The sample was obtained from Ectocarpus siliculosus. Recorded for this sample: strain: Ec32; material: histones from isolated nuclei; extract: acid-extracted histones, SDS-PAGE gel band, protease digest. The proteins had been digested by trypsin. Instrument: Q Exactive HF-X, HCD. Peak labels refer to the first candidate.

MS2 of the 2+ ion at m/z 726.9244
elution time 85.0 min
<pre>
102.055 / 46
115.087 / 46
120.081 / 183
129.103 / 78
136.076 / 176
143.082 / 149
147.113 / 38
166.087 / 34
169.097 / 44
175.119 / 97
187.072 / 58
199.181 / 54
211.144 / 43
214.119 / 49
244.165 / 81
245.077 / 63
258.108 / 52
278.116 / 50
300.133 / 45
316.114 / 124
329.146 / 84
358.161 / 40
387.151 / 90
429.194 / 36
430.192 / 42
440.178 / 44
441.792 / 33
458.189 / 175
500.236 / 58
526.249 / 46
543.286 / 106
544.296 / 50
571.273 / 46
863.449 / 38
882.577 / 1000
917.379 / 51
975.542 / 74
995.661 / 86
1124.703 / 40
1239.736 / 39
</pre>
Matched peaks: y1 175.12 | y8 882.58 | y8 2+ 441.79 | y9 995.66 | y10 1124.70 | y11 1239.74 | b2 143.08 | b3 214.12 | b4 329.15 | b5 458.19 | b6 571.27 | b5-H2O 440.18 | a2 115.09 | a5 430.19 | int. AD 187.07 | int. IP 211.14 | int. DE 245.08 | int. AAD 258.11 | int. ADE 316.11 | int. DEI 358.16 | int. AADE 387.15 | immonium E 102.06
Best match: AAADEIPLTLAVLR - 90%
PTMs: none | Mass error: -0.4 ppm | Explained intensity: 66% | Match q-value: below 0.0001 | Protein match: START domain-containing protein (Esi_0006_0149, D8LQJ8)